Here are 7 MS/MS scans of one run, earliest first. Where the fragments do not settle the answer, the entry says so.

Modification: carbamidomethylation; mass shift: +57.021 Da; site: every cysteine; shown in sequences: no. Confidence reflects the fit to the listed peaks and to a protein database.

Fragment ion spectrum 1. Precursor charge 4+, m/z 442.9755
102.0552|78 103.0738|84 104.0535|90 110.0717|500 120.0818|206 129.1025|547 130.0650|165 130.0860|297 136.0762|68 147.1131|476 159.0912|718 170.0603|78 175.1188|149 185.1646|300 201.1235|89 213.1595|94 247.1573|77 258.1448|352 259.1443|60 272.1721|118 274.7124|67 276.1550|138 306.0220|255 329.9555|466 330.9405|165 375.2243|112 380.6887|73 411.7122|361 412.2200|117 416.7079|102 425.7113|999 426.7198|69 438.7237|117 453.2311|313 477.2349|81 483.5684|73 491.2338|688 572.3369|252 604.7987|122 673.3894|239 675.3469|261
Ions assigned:
147.1131 y_1
276.1550 y_2
375.2243 y_3
675.3469 y_5
425.7113 b_6(2+)
491.2338 b_7(2+)
604.7987 b_9(2+)
129.1025 y_1-H2O
130.0860 y_1-NH3
258.1448 y_2-H2O
416.7079 b_6-H2O(2+)
438.7237 p-NH3(4+)
102.0552 immonium E
104.0535 immonium M
110.0717 immonium H
159.0912 immonium W
Top candidate: (+42.01)-RKEQEHMINWVEK
Confidence in the match: tentative
Neutral mass: 1767.873 Da

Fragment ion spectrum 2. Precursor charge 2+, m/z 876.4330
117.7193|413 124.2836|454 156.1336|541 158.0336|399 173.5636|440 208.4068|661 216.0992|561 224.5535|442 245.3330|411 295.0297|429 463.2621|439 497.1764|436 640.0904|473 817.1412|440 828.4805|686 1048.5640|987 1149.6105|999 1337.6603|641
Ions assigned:
828.4805 y_7
1048.5640 y_9
1149.6105 y_10
1337.6603 y_12
216.0992 b_3
Top candidate: GASQAGMTGYGMPR(+14.02)QIL
Confidence in the match: doubtful
Neutral mass: 1750.851 Da

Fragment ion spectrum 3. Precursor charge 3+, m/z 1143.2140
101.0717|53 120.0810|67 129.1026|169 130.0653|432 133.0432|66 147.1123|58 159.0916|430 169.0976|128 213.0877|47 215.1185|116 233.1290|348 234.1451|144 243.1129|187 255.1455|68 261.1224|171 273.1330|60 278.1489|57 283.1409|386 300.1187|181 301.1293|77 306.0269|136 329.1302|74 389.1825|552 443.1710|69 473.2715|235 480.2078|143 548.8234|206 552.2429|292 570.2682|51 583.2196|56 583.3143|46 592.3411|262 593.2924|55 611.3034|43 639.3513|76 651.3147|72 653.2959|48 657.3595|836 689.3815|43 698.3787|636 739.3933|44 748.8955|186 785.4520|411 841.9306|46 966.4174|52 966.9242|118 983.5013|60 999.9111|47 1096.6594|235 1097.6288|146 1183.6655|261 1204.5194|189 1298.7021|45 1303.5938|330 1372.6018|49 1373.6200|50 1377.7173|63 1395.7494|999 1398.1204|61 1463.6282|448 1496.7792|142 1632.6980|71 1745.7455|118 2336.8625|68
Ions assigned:
147.1123 y_1
234.1451 y_2
473.2715 y_5
657.3595 y_7
785.4520 y_8
548.8234 y_11(2+)
1183.6655 y_12
592.3411 y_12(2+)
1298.7021 y_13
1395.7494 y_14
698.3787 y_14(2+)
1496.7792 y_15
748.8955 y_15(2+)
841.9306 y_16(2+)
261.1224 b_2
389.1825 b_3
552.2429 b_4
651.3147 b_5
1204.5194 b_10
1303.5938 b_11
1463.6282 b_12
1745.7455 b_15
966.4174 b_16(2+)
129.1026 y_1-H2O
639.3513 y_7-H2O
1377.7173 y_14-H2O
689.3815 y_14-H2O(2+)
243.1129 b_2-H2O
233.1290 a_2
169.0976 internal PA
213.0877 internal PD
273.1330 internal NW-CO
283.1409 internal PAN
300.1187 internal PDS
301.1293 internal NW
329.1302 internal CPA
443.1710 internal CPAN
570.2682 internal PANWT
611.3034 internal PDSPTI
101.0717 immonium Q
120.0810 immonium F
133.0432 immonium C(cam)
159.0916 immonium W
966.9242 b_16(2+) M+1
Top candidate: (+42.01)-AFQYVETHGEVCPANWTPDSPTIKPSPAASK
Confidence in the match: leaning
Neutral mass: 3426.620 Da

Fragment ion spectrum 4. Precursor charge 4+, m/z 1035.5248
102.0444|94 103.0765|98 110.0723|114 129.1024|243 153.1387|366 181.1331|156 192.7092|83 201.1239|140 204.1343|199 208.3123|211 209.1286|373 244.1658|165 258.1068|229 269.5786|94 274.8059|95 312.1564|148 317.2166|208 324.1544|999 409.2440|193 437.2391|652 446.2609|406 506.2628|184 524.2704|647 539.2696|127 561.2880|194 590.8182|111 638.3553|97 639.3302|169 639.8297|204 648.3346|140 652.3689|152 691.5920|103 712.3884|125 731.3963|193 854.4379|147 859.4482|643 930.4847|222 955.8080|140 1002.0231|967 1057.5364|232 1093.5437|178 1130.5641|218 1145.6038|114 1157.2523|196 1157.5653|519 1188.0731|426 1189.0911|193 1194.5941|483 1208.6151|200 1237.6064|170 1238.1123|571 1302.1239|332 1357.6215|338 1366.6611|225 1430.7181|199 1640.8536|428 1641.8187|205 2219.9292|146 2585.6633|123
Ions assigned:
204.1343 y_2
317.2166 y_3
446.2609 y_4
561.2880 y_5
731.3963 y_7
859.4482 y_9
930.4847 y_10
1093.5437 y_11
1194.5941 y_12
1430.7181 y_14
1640.8536 y_16
1002.0231 y_19(2+)
1130.5641 y_21(2+)
1188.0731 y_22(2+)
1237.6064 y_23(2+)
1302.1239 y_24(2+)
312.1564 b_3
854.4379 b_7
1208.6151 b_11
648.3346 b_12(2+)
129.1024 y_1-H2O
1057.5364 y_20-NH3(2+)
539.2696 b_10-H2O(2+)
639.3302 b_12-H2O(2+)
639.8297 b_12-NH3(2+)
201.1239 internal LS
258.1068 internal QE
110.0723 immonium H
Top candidate: PVDLS(+27.99)KWSGPLSLQEVDEQPQHPLHVTYAGAAVDELGK
Confidence in the match: leaning
Competing matches: PVDLSKWSGPLS(+27.99)LQEVDEQPQHPLHVTYAGAAVDELGK, doubtful
Neutral mass: 4138.070 Da

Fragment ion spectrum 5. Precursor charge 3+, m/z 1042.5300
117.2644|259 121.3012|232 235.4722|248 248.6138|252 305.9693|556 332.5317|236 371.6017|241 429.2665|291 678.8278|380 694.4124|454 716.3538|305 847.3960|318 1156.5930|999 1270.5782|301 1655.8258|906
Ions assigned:
716.3538 y_7
847.3960 y_8
1156.5930 y_11
1655.8258 y_16
678.8278 b_13(2+)
Top candidate: NSLHLYGESALNGLPLDSSPVLMAQGPSEK isolated at M+1
Confidence in the match: tentative
Neutral mass: 3124.568 Da (M+1 peak)

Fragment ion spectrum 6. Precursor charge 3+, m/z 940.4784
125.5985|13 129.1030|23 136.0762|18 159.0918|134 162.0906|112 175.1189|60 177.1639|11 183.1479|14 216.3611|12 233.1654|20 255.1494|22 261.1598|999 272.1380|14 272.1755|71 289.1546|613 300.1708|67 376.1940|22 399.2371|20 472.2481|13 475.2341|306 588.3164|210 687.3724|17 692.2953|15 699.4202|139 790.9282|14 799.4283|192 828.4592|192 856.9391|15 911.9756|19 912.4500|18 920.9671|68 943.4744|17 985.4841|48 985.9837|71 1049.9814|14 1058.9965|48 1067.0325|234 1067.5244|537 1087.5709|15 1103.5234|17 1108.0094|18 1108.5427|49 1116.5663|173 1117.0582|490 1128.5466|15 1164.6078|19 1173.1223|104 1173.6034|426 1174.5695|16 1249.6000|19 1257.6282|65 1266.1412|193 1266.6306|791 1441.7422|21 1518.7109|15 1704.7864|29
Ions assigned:
175.1189 y_1
376.1940 y_3
699.4202 y_6
828.4592 y_7
943.4744 y_8
472.2481 y_8(2+)
1103.5234 y_9
1441.7422 y_12
799.4283 y_13(2+)
856.9391 y_14(2+)
920.9671 y_15(2+)
985.4841 y_16(2+)
1067.0325 y_17(2+)
1116.5663 y_18(2+)
1173.1223 y_19(2+)
289.1546 b_2
475.2341 b_3
588.3164 b_4
1266.1412 b_20(2+)
272.1380 y_2-NH3
790.9282 y_13-NH3(2+)
911.9756 y_15-H2O(2+)
912.4500 y_15-NH3(2+)
1164.6078 y_19-NH3(2+)
1257.6282 b_20-NH3(2+)
162.0906 a_1
261.1598 a_2
272.1755 internal WL-CO
300.1708 internal WL
399.2371 internal VWL
136.0762 immonium Y
159.0918 immonium W
985.9837 y_16(2+) M+1
Top candidate: (+26.02)-YVWLVYEQDRPLKCDEPILSNR
Confidence in the match: fairly confident
PTMs: an acetaldehyde adduct on the N-terminus
Error: +0.8 ppm
Intensity explained: 62%
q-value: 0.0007
Neutral mass: 2818.413 Da
Order not fixed by the main ion series: Y1-V2, P11-K13, P17-L19

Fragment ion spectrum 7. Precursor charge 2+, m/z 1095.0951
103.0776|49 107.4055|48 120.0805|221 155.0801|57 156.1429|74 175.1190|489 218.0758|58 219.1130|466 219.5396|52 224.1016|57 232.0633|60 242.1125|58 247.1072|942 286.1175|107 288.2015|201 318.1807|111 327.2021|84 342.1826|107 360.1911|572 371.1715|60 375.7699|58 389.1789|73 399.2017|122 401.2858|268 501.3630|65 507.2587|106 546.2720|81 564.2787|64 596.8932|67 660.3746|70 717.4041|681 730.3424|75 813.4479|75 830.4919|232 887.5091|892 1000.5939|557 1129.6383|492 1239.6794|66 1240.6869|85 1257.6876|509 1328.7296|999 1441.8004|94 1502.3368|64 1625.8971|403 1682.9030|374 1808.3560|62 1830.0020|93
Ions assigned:
175.1190 y_1
288.2015 y_2
401.2858 y_3
660.3746 y_5
717.4041 y_6
830.4919 y_7
887.5091 y_8
1000.5939 y_9
1129.6383 y_10
1257.6876 y_11
1328.7296 y_12
1441.8004 y_13
1625.8971 y_15
813.4479 y_15(2+)
1682.9030 y_16
1830.0020 y_17
247.1072 b_2
360.1911 b_3
507.2587 b_4
564.2787 b_5
1239.6794 y_11-H2O
342.1826 b_3-H2O
546.2720 b_5-H2O
730.3424 b_7-H2O
219.1130 a_2
155.0801 internal GP
224.1016 internal GPS-H2O
242.1125 internal GPS
318.1807 internal LFG
389.1789 internal FGPS
120.0805 immonium F
1240.6869 y_11-H2O M+1
Top candidate: (+42.01)-GFLFGPSLAQELGLGCVLIR
Confidence in the match: leaning
Neutral mass: 2188.176 Da

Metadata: Sample from Homo sapiens. Conditions of this sample: run type: fraction series; material: kidney cortex biopsy, pooled; fraction: gel slice 20. enzyme=trypsin. MS/MS acquired on Q Exactive HF.